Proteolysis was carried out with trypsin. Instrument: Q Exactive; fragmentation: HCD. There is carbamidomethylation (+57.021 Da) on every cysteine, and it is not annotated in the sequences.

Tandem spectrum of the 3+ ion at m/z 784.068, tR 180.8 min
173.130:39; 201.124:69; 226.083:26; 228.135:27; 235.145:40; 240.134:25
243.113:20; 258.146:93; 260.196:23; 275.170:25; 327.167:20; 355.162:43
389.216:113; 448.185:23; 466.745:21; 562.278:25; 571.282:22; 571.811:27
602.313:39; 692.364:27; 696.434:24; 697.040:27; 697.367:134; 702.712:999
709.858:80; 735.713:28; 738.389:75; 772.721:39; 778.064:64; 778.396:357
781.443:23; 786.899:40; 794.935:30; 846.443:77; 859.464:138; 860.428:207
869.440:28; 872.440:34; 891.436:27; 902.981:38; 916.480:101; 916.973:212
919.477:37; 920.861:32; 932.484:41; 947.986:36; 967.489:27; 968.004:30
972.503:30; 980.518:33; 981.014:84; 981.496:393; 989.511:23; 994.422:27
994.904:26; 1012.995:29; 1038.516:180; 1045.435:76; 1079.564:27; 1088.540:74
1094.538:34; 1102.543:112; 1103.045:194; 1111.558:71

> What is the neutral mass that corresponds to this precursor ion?
Applying (m/z − 1.00728) × 3 yields 2349.182 Da.

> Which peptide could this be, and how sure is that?
* EDLRVLMEREFPGFLENQK (prob. 0.99)

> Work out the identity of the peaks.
[(258.146, "y2-NH3"), (275.170, "y2"), (389.216, "y3"), (466.745, "y8++"), (571.811, "b9++"), (702.712, "y17+++"), (709.858, "b11++"), (778.064, "precursor-H2O+++"), (778.396, "y6"), (786.899, "b13++"), (860.428, "b14++"), (869.440, "y14++"), (916.973, "b15++"), (932.484, "y8"), (972.503, "b16-H2O++"), (981.496, "b16++"), (1038.516, "b17++"), (1079.564, "y9"), (1102.543, "b18++"), (1103.045, "b18++ isotope")]